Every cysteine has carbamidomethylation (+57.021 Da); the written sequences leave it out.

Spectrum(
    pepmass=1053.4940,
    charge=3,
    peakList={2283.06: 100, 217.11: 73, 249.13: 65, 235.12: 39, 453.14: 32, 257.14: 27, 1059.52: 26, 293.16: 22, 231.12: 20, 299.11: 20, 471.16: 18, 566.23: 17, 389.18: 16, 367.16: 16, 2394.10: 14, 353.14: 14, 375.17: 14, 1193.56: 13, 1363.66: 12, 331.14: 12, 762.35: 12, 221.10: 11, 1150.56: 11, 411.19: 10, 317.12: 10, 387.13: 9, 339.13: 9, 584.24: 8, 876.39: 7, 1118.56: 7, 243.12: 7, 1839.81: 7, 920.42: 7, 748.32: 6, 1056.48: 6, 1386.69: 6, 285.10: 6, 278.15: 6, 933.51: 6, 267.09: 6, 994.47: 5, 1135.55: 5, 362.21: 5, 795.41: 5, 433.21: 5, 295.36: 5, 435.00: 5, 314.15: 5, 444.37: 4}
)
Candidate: CPETLFQPSFIGMESAGIHETTYNGIMK, probability 35%; or CPETLFQPSFIGMESAGIHETAYNSIMK, probability 25%
Different peptides fit this precursor.
Measured neutral mass: 3157.460 Da
Annotation for the leading candidate: 278.15 (y2+); 387.13 (b3+); 876.39 (b7+); 1056.48 (y9+); 1193.56 (y10+); 1363.66 (y12+); 1386.69 (y25++); 2283.06 (y21+); 2394.10 (y22-NH3+)

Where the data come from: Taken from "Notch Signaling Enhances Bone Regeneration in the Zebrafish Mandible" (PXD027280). Sample organism: Danio rerio. Protein cleavage by trypsin. Spectra were acquired on Q Exactive HF. The peak lists were processed by MaxQuant, which moves fragments of known charge to their 1+ m/z.